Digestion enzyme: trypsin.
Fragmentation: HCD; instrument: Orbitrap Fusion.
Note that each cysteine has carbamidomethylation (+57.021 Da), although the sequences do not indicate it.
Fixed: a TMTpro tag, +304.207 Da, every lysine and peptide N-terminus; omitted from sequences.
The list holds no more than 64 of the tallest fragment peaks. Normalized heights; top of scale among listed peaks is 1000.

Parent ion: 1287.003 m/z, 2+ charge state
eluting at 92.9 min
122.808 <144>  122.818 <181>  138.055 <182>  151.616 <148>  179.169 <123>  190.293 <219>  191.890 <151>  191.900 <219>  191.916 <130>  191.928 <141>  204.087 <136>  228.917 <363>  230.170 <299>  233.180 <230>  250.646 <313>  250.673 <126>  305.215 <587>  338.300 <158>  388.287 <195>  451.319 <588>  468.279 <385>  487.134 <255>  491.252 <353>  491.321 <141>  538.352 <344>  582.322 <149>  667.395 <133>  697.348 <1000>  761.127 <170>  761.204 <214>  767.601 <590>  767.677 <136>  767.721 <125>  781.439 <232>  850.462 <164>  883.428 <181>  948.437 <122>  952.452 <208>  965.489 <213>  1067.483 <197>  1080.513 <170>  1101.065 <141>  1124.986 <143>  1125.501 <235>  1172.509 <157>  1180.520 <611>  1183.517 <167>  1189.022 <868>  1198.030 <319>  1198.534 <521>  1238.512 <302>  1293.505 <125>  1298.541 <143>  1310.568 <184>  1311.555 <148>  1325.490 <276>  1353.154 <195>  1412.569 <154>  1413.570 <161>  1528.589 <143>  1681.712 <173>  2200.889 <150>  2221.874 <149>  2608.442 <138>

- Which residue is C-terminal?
  Lysine (K).

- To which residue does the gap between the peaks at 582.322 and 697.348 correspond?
  Spacing 115.026 -> aspartate (D), residue mass 115.027.

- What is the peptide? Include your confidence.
  YNDWS(+79.97)DDDDDS(+79.97)NESK [almost certain, 99%]

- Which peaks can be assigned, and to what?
  y1: 451.319
y2: 538.352
y3: 667.395
y4: 781.439
y5: 948.437
b1: 468.279
b2: 582.322
b3: 697.348
b4: 883.428
y5-H3PO4: 850.462
y6-H3PO4: 965.489
y7-H3PO4: 1080.513
y9-H3PO4: 1310.568
b5-H3PO4: 952.452
b6-H3PO4: 1067.483
b9-H3PO4: 1412.569
tag ion: 305.215
b9-H3PO4 isotope: 1413.570